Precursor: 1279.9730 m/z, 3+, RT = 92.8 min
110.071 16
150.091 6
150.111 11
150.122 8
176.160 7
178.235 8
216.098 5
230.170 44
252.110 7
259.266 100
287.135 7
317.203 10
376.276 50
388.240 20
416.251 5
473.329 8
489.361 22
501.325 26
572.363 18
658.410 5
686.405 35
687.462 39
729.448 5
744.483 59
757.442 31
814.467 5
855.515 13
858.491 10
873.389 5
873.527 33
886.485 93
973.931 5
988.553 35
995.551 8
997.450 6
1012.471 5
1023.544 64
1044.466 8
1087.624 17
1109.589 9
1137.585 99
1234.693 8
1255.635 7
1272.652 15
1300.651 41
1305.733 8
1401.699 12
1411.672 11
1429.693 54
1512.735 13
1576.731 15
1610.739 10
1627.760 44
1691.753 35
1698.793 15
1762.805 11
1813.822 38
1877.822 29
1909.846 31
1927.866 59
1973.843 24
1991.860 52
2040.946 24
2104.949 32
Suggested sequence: [TMT6plex]-SAIANAEHNYEM[Oxidation]DAN[Deamidated]NLVISQAFVDEGPTLK[TMT6plex] picked at isotope +1
How sure: 85%
Elemental formula: C161[13C]8H264N40[15N]2O57S
Explained intensity: 86%
Cleavages seen: 26 of 30
Neutral mass: 3836.897 Da (M+1 peak)
Peak annotations:
110.071 16 Imm-H
150.091 6 unassigned
150.111 11 unassigned
150.122 8 unassigned
176.160 7 unassigned
178.235 8 unassigned
216.098 5 internal-SQ
230.170 44 whole tag
252.110 7 internal-HN
259.266 100 unassigned
287.135 7 internal-SQA
317.203 10 b1
376.276 50 y1
388.240 20 b2
416.251 5 unassigned
473.329 8 a3
489.361 22 y2
501.325 26 b3
572.363 18 b4
658.410 5 a5
686.405 35 b5
687.462 39 y4
729.448 5 a6
744.483 59 y5
757.442 31 b6
814.467 5 unassigned
855.515 13 y6-H2O
858.491 10 a7
873.389 5 b14-NH3^2
873.527 33 y6
886.485 93 b7
973.931 5 unassigned
988.553 35 y7
995.551 8 a8
997.450 6 unassigned
1012.471 5 unassigned
1023.544 64 b8
1044.466 8 b17-NH3^2
1087.624 17 y8
1109.589 9 a9
1137.585 99 b9
1234.693 8 y9
1255.635 7 unassigned
1272.652 15 a10
1300.651 41 b10
1305.733 8 y10
1401.699 12 a11
1411.672 11 b11-H2O
1429.693 54 b11
1512.735 13 b12-CH4SO
1576.731 15 b12
1610.739 10 unassigned
1627.760 44 b13-CH4SO
1691.753 35 b13
1698.793 15 b14-CH4SO
1762.805 11 b14
1813.822 38 b15-CH4SO
1877.822 29 b15
1909.846 31 unassigned
1927.866 59 b16-CH4SO
1973.843 24 b16-H2O
1991.860 52 b16
2040.946 24 b17-CH4SO
2104.949 32 b17

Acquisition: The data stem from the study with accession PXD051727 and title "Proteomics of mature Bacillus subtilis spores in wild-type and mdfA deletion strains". Sample from Bacillus subtilis PY79. Experimental condition: strain: PY79; material: mature spores; extract: high pH reversed-phase peptide fraction; fraction: 3. Protease used: trypsin. The peptides were measured on Orbitrap Fusion.